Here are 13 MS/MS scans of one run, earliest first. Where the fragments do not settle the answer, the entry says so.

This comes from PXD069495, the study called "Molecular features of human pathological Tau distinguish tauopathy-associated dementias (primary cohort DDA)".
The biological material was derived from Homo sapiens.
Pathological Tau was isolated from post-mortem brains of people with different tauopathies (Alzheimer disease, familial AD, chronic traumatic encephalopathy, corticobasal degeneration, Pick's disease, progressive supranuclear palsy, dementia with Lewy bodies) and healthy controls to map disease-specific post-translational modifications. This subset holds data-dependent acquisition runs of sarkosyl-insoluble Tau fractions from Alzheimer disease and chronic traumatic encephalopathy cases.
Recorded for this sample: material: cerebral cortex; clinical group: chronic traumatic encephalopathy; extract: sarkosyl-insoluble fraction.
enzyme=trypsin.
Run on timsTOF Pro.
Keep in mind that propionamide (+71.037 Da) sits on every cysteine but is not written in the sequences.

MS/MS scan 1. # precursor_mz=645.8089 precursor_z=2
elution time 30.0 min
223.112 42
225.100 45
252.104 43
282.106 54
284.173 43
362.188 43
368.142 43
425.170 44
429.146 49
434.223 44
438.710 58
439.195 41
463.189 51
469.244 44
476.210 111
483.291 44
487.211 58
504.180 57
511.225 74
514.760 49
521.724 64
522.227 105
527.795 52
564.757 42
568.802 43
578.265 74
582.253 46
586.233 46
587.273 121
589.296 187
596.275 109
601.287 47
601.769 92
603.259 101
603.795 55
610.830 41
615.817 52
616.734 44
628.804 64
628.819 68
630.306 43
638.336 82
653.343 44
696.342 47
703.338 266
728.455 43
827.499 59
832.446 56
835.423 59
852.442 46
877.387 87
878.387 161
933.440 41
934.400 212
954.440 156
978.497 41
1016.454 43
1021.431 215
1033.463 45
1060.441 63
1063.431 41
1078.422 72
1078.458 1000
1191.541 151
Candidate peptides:
* VIGSGCNLDS(+27.99)AR, fairly confident
Intensity explained: 47%; Stretches of unproven order: D9-R12
Fragment annotation: 439.20 y7^2, 476.21 y4, 511.23 y9^2, 587.27 y11-H2O^2, 589.30 y5, 596.28 y11^2, 703.34 y6, 877.39 y7, 934.40 y8, 1021.43 y9, 1060.44 y10-H2O, 1078.46 y10, 1191.54 y11

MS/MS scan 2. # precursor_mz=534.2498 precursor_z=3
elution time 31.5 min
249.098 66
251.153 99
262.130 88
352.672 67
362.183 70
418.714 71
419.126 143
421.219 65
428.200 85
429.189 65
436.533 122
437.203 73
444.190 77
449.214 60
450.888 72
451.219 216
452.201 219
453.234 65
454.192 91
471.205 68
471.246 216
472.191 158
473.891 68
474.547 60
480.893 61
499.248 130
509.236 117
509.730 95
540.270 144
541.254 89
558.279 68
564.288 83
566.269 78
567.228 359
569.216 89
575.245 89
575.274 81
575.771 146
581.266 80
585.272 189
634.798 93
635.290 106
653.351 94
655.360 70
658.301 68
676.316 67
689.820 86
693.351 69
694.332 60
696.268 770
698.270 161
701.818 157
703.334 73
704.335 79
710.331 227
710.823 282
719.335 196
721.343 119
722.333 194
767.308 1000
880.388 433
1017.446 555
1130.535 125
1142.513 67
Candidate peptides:
* YST(-18.01)HLHLAEDCMK, tentative
* YS(-18.01)THLHLAEDCMK, doubtful
Fragment annotation for the first candidate: 419.13 int(EDC), 421.22 int(ST(-18.01)HL), 452.20 y3, 453.23 b8^2, 471.21 b4, 471.25 int(T(-18.01)HLH), 509.24 y8^2, 566.27 b5-H2O, 567.23 y4, 575.27 b10^2, 693.35 a6, 696.27 y5, 703.33 b6-H2O, 710.33 y12-H2O^2, 710.82 y12-NH3^2, 719.34 y12^2, 721.34 b6, 767.31 y6, 880.39 y7, 1017.45 y8, 1130.54 y9

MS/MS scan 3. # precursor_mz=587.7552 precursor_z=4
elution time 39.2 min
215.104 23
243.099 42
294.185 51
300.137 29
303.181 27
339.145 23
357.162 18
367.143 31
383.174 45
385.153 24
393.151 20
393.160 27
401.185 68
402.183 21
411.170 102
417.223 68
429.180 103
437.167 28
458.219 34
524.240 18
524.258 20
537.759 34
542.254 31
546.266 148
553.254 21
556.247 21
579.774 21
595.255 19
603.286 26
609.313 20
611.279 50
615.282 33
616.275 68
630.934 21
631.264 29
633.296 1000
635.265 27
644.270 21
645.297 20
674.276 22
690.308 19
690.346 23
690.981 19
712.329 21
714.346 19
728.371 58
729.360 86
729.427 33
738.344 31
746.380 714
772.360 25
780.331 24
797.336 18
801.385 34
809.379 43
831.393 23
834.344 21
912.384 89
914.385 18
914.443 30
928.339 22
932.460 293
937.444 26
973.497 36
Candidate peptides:
* SQLESHSDQN(+0.98)M(+15.99)HQAEEWFK, tentative
* SQLESHSDQNM(+15.99)HQAEEWFK with an M+1 precursor, doubtful
* SQ(+0.98)LESHSDQNM(+15.99)HQAEEWFK, doubtful
* SQLESHSDQ(+0.98)NM(+15.99)HQAEEWFK, doubtful
Fragment annotation for the first candidate: 294.19 y2, 458.22 b4, 537.76 y8^2, 556.25 y13^3, 609.31 y4, 611.28 y9^2, 630.93 y15^3, 631.26 y15^3 M+1, 738.34 y5, 797.34 b14-NH3^2, 809.38 y6, 937.44 y7

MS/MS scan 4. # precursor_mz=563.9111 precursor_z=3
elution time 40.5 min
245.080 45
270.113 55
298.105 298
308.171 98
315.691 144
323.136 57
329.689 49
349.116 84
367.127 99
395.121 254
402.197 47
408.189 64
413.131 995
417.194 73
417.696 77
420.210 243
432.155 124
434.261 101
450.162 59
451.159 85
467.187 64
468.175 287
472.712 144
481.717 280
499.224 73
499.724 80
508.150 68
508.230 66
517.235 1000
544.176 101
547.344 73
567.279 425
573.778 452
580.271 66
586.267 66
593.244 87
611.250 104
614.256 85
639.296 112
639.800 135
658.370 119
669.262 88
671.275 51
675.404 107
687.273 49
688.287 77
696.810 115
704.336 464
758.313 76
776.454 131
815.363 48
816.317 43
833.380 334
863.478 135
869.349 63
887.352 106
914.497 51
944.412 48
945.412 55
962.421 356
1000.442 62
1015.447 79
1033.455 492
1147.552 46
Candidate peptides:
* (-18.01)-EGEDMIAEEHFGSEK, leaning
Fragment annotation: 270.11 a3, 298.11 b3, 395.12 b4-H2O, 402.20 y4-H2O, 408.19 y7-H2O^2, 413.13 b4, 417.19 y7^2, 417.70 y7^2 M+1, 420.21 y4, 467.19 int(AEEH), 472.71 y8-H2O^2, 481.72 y8^2, 508.23 y9-H2O^2, 517.24 y9^2, 544.18 b5, 567.28 y5, 573.78 y10^2, 639.30 y11^2, 639.80 y11^2 M+1, 688.29 y12-NH3^2, 696.81 y12^2, 704.34 y6, 815.36 y7-H2O, 833.38 y7, 944.41 y8-H2O, 945.41 y8-H2O M+1, 962.42 y8, 1015.45 y9-H2O, 1033.46 y9

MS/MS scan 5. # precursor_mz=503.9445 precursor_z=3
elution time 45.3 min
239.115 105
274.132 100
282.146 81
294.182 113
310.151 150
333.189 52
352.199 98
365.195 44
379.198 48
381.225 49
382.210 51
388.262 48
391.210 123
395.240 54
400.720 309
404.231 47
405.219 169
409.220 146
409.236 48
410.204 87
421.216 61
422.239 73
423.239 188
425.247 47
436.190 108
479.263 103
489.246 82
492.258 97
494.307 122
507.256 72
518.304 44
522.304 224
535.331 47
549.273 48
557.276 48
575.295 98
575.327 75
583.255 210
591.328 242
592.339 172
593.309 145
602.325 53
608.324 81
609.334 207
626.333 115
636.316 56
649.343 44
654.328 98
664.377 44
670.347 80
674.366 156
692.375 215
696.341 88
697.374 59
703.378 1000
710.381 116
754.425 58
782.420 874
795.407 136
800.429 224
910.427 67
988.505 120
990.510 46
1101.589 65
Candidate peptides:
* VATHLSTPQ(-17.03)GLQFK, leaning
Fragment annotation: 239.12 int(TH), 282.15 int(Q(-17.03)GL), 294.18 y2, 310.15 int(ATH), 352.20 y6^2, 379.20 int(PQ(-17.03)GL), 381.23 a4, 391.21 b4-H2O, 400.72 y7^2, 404.23 y3-H2O, 405.22 y3-NH3, 409.22 b4, 410.20 int(Q(-17.03)GLQ), 422.24 y3, 494.31 a5, 507.26 int(PQ(-17.03)GLQ), 518.30 y4-NH3, 522.30 b5, 535.33 y4, 575.33 y5-NH3, 591.33 b6-H2O, 592.34 y5, 609.33 b6, 654.33 int(PQ(-17.03)GLQF), 670.35 y12^2, 692.38 b7-H2O, 703.38 y6, 710.38 b7, 800.43 y7, 988.51 y9, 1101.59 y10

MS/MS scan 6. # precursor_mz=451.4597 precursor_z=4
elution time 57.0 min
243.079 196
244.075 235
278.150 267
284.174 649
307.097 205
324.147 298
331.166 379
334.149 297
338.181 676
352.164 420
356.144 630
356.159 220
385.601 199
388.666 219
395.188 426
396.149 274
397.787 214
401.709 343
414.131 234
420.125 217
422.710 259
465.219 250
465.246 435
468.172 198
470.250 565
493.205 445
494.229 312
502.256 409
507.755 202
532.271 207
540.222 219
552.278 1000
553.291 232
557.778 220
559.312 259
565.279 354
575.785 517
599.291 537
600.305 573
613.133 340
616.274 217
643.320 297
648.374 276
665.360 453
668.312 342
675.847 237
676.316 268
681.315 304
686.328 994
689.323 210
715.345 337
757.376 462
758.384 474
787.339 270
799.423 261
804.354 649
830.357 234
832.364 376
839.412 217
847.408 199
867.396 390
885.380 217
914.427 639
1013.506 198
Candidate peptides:
* CDYSLHVDISEWHK, confident
Intensity explained: 32%; Stretches of unproven order: C1-D2, S4-L5, H13-K14
Fragment annotation: 284.17 y2, 338.18 int(SLH), 352.16 int(HVD), 465.25 int(LHVD), 470.25 y3, 540.22 int(SEWH), 575.79 y9^2, 599.29 y4, 668.31 y5-H2O, 675.85 y11^2, 686.33 y5, 757.38 y12^2, 799.42 y6, 914.43 y7, 1013.51 y8

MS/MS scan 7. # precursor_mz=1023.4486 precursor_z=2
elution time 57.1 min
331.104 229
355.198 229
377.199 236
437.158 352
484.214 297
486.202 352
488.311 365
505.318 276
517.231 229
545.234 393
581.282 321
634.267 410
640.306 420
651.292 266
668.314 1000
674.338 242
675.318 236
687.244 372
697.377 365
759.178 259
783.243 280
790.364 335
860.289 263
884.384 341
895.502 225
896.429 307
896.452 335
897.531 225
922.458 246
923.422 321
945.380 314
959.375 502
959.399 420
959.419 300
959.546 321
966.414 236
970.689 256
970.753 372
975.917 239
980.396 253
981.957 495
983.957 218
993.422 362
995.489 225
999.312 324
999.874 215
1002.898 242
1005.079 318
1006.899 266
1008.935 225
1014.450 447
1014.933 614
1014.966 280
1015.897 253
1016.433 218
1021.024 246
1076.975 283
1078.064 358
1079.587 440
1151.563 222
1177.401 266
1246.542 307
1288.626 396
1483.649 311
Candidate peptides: unidentified

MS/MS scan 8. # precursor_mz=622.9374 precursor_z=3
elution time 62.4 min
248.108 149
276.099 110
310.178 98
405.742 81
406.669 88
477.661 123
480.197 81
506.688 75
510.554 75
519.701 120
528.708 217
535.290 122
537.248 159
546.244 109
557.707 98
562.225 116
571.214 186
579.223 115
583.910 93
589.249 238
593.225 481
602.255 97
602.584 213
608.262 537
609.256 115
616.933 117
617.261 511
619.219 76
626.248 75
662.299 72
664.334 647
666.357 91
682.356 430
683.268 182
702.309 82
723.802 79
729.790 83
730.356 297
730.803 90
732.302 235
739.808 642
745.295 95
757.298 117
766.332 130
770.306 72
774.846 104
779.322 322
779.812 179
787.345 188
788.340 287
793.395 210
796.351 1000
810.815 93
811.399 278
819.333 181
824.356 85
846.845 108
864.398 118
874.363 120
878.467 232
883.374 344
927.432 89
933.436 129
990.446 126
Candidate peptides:
* TCLLNETGDEPFQYK and a calcium ion in place of two protons (+37.947 Da), position not fixed by the fragments, fairly confident
Fragment annotation: 248.11 a2, 276.10 b2, 310.18 y2, 589.25 y14^3, 616.93 precursor-H2O^3, 617.26 precursor-NH3^3, 626.25 y10^2, 682.36 y5, 683.27 y11^2, 730.80 y12-H2O^2, 739.81 y12^2, 787.35 y13-H2O^2, 793.40 y6-H2O, 796.35 y13^2, 811.40 y6, 874.36 y14-H2O^2, 883.37 y14^2

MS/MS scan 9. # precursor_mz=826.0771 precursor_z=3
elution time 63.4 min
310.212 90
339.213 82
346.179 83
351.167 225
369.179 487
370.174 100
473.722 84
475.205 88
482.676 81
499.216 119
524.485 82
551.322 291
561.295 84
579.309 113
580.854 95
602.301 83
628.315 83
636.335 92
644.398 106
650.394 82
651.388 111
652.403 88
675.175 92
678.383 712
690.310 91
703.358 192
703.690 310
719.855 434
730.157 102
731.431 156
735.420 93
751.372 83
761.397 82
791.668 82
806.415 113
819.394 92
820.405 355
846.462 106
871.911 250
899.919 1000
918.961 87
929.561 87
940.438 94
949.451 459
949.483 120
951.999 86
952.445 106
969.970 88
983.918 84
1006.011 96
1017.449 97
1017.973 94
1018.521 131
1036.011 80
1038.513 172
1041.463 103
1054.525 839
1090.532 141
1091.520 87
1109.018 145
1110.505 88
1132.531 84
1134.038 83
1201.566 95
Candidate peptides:
* EKE(-18.01)PIVGSTDYGKDEDSAEALLK, tentative
* E(-18.01)KEPIVGSTDYGKDEDSAEALLK, tentative
Fragment annotation for the first candidate: 310.21 int(PIV), 351.17 b3-H2O, 369.18 b3, 551.32 a5, 561.30 b5-H2O, 579.31 b5, 644.40 y6, 678.38 b6, 703.36 y20^3, 703.69 y20^3 M+1, 719.86 y13^2, 731.43 y7, 751.37 b14^2, 819.39 y15-NH3^2, 820.41 precursor-NH3^3, 846.46 y8, 899.92 y17^2, 940.44 y18-H2O^2, 949.45 y18^2, 952.45 b18^2, 1006.01 y19^2, 1038.51 b10, 1054.53 y20^2, 1090.53 y10, 1109.02 b21^2, 1201.57 b11

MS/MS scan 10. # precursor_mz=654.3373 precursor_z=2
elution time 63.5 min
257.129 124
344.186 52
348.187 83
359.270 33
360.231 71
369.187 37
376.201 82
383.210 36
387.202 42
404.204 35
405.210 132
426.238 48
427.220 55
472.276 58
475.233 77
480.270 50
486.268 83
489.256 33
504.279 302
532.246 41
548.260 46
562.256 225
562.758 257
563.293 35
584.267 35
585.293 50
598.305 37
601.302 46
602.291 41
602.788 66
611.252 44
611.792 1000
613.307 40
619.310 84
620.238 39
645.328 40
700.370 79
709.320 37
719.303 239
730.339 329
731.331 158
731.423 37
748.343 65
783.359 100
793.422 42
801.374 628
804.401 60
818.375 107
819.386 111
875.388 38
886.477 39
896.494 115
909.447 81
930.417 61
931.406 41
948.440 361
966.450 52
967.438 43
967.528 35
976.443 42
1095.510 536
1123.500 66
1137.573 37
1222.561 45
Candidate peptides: no confident match

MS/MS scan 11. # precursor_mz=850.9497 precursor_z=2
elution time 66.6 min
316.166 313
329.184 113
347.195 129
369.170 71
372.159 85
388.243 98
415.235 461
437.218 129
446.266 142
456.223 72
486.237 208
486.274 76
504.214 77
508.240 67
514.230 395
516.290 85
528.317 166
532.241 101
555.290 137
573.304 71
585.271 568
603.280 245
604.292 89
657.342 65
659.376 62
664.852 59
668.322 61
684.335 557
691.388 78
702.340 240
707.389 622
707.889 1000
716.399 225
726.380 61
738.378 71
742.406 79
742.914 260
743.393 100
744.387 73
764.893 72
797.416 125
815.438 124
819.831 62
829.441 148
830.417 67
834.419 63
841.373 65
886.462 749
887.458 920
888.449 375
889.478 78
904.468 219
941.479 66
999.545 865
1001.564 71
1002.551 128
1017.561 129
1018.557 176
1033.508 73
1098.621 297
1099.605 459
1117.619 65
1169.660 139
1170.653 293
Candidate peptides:
* ESAPFAVIGSNT(-18.01)VVEAK, tentative
* ESAPFAVIGS(-18.01)NTVVEAK, doubtful
Fragment annotation for the first candidate: 316.17 int(APF), 329.18 y3-H2O, 347.20 y3, 415.24 int(PFAV), 446.27 y4, 514.23 b5-H2O, 528.32 int(PFAVI), 532.24 b5, 585.27 b6-H2O, 603.28 b6, 684.34 b7-H2O, 702.34 b7, 707.39 y14^2, 707.89 y14^2 M+1, 742.41 y7, 742.91 y15^2, 797.42 b8-H2O, 815.44 b8, 829.44 y8, 886.46 y9, 941.48 b10-H2O, 999.55 y10, 1098.62 y11, 1169.66 y12

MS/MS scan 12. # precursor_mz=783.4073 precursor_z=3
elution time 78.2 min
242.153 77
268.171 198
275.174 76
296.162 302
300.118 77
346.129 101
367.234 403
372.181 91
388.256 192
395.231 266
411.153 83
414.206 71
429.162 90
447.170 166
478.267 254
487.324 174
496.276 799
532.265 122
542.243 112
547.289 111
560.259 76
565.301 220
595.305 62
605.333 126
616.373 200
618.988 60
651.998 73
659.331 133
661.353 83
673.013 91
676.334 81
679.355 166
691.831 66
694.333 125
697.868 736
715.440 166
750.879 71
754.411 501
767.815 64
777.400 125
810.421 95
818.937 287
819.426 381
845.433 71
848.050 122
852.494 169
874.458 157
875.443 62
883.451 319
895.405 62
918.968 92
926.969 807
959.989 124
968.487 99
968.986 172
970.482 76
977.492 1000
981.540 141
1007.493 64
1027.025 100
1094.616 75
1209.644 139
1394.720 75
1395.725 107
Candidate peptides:
* (-18.01)-EAIVTSEELGQDLEHVEVLQK, leaning
Fragment annotation: 268.17 a3, 275.17 y2, 296.16 b3, 367.23 a4, 388.26 y3, 395.23 b4, 447.17 int(TSEE), 478.27 b5-H2O, 487.32 y4, 496.28 b5, 565.30 b6-H2O, 605.33 y10^2, 616.37 y5, 694.33 b7-H2O, 697.87 y12^2, 715.44 y6, 754.41 y13^2, 777.40 precursor-H2O^3, 810.42 y14-NH3^2, 818.94 y14^2, 852.49 y7, 874.46 y15-H2O^2, 883.45 y15^2, 926.97 y16^2, 968.49 y17-H2O^2, 968.99 y17-NH3^2, 977.49 y17^2, 981.54 y8, 1027.03 y18^2, 1094.62 y9, 1209.64 y10, 1394.72 y12, 1395.73 y12 M+1

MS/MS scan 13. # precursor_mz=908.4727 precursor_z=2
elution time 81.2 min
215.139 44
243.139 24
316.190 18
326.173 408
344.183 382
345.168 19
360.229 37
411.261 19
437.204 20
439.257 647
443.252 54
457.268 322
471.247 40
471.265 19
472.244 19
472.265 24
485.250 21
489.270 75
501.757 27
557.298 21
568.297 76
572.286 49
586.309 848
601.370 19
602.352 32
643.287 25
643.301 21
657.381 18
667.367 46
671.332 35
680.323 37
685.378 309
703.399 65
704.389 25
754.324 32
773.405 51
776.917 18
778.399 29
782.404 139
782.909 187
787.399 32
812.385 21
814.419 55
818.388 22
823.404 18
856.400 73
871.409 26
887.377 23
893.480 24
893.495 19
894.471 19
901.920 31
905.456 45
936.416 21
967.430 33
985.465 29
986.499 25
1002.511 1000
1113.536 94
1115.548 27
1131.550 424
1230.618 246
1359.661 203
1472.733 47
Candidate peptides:
* (+27.99)-TITLEVEPSDTIENVK, fairly confident
Intensity explained: 83%; Stretches of unproven order: T1-I2, S9-D10, N14-K16
Fragment annotation: 215.14 a2, 316.19 a3, 326.17 b3-H2O, 344.18 b3, 360.23 y3, 439.26 b4-H2O, 443.25 int(TLEV), 457.27 b4, 471.25 y4-H2O, 472.24 y4-NH3, 489.27 y4, 501.76 y9^2, 568.30 b5-H2O, 586.31 b5, 602.35 y5, 657.38 a6, 667.37 b6-H2O, 671.33 y12-H2O^2, 680.32 y12^2, 685.38 b6, 703.40 y6, 778.40 y14-H2O^2, 787.40 y14^2, 814.42 b7, 905.46 y8, 1002.51 y9, 1113.54 b10, 1131.55 y10, 1230.62 y11, 1359.66 y12, 1472.73 y13